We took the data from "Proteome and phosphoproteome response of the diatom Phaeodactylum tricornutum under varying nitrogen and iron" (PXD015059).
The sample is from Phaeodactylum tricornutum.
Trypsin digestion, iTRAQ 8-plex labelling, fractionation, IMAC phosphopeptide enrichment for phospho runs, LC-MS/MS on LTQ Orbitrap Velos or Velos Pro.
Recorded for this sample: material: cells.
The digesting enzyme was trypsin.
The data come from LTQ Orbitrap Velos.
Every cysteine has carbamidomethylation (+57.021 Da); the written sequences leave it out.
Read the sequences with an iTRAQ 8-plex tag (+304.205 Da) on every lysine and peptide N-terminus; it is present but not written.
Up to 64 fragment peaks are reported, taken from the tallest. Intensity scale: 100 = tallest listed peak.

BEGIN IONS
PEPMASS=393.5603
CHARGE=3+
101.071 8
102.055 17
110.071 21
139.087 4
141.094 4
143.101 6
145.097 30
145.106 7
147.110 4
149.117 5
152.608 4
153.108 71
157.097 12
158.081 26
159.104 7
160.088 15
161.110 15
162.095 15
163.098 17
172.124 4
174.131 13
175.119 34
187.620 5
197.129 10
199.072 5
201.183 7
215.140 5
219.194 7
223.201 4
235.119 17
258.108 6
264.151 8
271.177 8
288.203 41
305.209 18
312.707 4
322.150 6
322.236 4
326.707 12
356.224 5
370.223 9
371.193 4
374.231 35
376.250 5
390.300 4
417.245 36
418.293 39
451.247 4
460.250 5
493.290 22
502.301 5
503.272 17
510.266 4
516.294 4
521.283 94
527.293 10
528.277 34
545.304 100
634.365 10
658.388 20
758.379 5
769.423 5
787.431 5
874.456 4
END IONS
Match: SEIQELR
Chance of being right: 99%
Modified residues: only the fixed ones | Formula: C43[13C]7H87N14[15N]O17 | Cleavages seen: 6 of 6 | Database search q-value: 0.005 | Species: Phaeodactylum tricornutum | Observed mass: 1177.659 Da | Residues whose order the peaks leave open: none
Fragment annotation:
* 175.119 = y(1)
* 288.203 = y(2)
* 417.245 = y(3)
* 545.304 = y(4)
* 658.388 = y(5)
* 787.431 = y(6)
* 521.283 = b(2)
* 634.365 = b(3)
* 271.177 = y(2)-NH3
* 527.293 = y(4)-H2O
* 528.277 = y(4)-NH3
* 264.151 = y(4)-H2O++
* 769.423 = y(6)-H2O
* 503.272 = b(2)-H2O
* 493.290 = a(2)
* 258.108 = internal QE
* 371.193 = internal EIQ
* 101.071 = imm(Q)
* 102.055 = imm(E)